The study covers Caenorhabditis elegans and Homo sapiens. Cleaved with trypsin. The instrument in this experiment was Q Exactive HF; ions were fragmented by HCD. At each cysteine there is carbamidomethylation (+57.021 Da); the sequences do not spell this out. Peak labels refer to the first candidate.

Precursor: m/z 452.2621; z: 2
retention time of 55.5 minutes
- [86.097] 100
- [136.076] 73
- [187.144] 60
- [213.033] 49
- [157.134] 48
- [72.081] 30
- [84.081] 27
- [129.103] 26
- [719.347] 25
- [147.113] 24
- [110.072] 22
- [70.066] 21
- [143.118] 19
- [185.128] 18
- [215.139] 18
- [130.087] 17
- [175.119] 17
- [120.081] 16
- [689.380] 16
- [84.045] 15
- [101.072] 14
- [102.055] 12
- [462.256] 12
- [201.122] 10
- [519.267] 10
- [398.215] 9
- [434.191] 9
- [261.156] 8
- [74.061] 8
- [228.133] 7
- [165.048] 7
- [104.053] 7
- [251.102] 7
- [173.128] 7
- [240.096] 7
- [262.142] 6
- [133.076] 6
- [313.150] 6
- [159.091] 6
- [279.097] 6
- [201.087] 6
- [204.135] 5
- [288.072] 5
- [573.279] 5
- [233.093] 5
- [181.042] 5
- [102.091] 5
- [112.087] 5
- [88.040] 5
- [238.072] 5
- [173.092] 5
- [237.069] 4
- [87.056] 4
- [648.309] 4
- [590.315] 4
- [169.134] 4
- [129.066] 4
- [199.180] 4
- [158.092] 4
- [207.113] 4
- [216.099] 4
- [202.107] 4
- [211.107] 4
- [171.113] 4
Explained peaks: 147.113 (y1 +K) | 262.142 (y2 +D) | 462.256 (y4 +SL) | 590.315 (y5 +Q) | 689.380 (y6 +V) | 215.139 (b2 +TL) | 129.103 (y1-H2O) | 130.087 (y1-NH3) | 573.279 (y5-NH3) | 74.061 (a1) | 187.144 (a2) | 72.081 (immonium V) | 84.045 (immonium Q-NH3) | 84.081 (immonium K-NH3) | 86.097 (immonium L/I) | 88.040 (immonium D) | 101.072 (immonium Q)
Ranked matches:
- TLVQSLDK, 0.99
Modified residues: none | Elemental formula: C39H70N10O14 | Mass error: +2.6 ppm | Matched intensity: 42% | Bond coverage: 5 of 7 | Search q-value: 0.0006 | Protein match: Multidrug resistance-associated protein 5 (mrp-5, G5EE72) | Protein's organism: Caenorhabditis elegans | Neutral mass: 902.510 Da | Stretches of unproven order: T1-L2, S5-L6